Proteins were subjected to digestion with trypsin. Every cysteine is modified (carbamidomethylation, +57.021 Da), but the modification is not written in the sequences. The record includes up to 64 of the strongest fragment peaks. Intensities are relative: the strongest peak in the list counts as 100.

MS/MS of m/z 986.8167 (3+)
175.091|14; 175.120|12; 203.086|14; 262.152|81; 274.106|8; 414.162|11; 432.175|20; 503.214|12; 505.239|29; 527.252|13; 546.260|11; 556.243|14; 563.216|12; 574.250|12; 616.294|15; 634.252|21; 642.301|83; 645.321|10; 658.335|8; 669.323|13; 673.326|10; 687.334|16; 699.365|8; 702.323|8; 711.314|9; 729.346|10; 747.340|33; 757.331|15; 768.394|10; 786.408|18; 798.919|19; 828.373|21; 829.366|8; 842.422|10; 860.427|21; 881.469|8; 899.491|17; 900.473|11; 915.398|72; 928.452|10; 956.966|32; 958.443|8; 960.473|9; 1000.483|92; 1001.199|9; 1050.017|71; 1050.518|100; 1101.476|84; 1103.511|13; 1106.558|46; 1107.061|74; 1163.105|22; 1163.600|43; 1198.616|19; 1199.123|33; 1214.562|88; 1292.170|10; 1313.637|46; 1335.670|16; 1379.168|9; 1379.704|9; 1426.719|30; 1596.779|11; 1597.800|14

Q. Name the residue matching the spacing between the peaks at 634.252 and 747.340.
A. The spacing comes out at 113.088. That corresponds to leucine or isoleucine (L/I), residue mass 113.084.

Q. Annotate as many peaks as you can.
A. y1 = 175.120 | y2 = 262.152 | y5 = 505.239 | y6 = 642.301 | y7 = 757.331 | y8 = 828.373 | y9 = 915.398 | y10 = 1101.476 | y11 = 1214.562 | y12 = 1313.637 | y13 = 1426.719 | y15++ = 798.919 | y18++ = 928.452 | y19++ = 956.966 | y20++ = 1000.483 | y21++ = 1050.017 | y22++ = 1106.558 | y23++ = 1163.105 | y24++ = 1198.616 | b2 = 203.086 | b6 = 563.216 | b7 = 634.252 | b8 = 747.340 | b9 = 860.427 | b9-H2O = 842.422 | a2 = 175.091 | int(SGE) = 274.106 | y21++ isotope = 1050.518 | y22++ isotope = 1107.061 | y23++ isotope = 1163.600 | y24++ isotope = 1199.123

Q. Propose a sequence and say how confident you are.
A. MASSGEALLVSGGSDGLLVLWSADHGADSR
Confidence: firm, 99%

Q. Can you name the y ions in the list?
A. y1, y2, y5, y6, y7, y8, y9, y10, y11, y12, y13, y15, y18, y19, y20, y21, y22, y23 and y24.

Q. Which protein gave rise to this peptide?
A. Transducin/WD40 repeat-like superfamily protein (TWD40-2, F4KIH8), residues 222 to 251; number of other genes with the same peptide: 3.

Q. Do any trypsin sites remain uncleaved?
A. There are none.

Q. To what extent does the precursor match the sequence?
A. Calc. m/z 986.8136, error +3.2 ppm.